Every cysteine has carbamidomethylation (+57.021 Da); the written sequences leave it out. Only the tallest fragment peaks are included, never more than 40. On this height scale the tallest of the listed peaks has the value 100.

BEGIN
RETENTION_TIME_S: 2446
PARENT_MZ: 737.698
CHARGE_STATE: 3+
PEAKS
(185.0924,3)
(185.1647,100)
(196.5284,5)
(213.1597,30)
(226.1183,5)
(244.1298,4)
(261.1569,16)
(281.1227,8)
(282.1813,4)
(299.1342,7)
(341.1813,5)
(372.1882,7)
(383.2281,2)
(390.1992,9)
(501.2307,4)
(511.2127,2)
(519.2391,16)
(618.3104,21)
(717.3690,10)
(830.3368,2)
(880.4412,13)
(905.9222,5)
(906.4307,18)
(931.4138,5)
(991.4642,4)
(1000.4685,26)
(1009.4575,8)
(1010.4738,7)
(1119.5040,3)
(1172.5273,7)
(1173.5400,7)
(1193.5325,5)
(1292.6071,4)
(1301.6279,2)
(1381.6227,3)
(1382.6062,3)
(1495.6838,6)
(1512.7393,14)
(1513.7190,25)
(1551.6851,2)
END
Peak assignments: 261.1569 is y2 +NK, 390.1992 is y3 +E, 519.2391 is y4 +E, 618.3104 is y5 +V, 717.3690 is y6 +V, 880.4412 is y7 +Y, 1172.5273 is y9 +YE, 1512.7393 is y12 +PDK, 905.9222 is y15^2 +PSN, 213.1597 is b2 +VI, 244.1298 is y2-NH3, 372.1882 is y3-H2O, 501.2307 is y4-H2O, 991.4642 is y8-H2O, 1495.6838 is y12-NH3, 282.1813 is b3-H2O, 383.2281 is b4-H2O, 185.1647 is a2, 185.0924 is internal PS, 281.1227 is internal PSN-H2O, 299.1342 is internal PSN, 341.1813 is internal PDK, 511.2127 is internal PSNPD, 1173.5400 is y9+i
Best candidate: VISTPSNPDKYEYVVEENK (99%)
Modifications: none
Elemental formula: C98H151N23O35
Calculated monoisotopic mass: 2210.0743 Da
Share of listed intensity explained: 71%
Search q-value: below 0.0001
Measured neutral mass: 2210.072 Da

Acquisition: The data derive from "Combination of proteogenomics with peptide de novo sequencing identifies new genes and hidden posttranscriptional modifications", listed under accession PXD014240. Species sampled: Sordaria macrospora. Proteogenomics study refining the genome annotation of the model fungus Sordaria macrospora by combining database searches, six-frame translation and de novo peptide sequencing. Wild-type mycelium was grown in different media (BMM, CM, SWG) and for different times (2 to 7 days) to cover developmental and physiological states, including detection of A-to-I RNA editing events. Sample details: strain: R19027 (wild type); genotype: wild type; genome: PRJNA391581; material: mycelium; time: 7 days; medium: BMM liquid medium; method: trypsin digestion, pH 8. Proteins were digested with trypsin.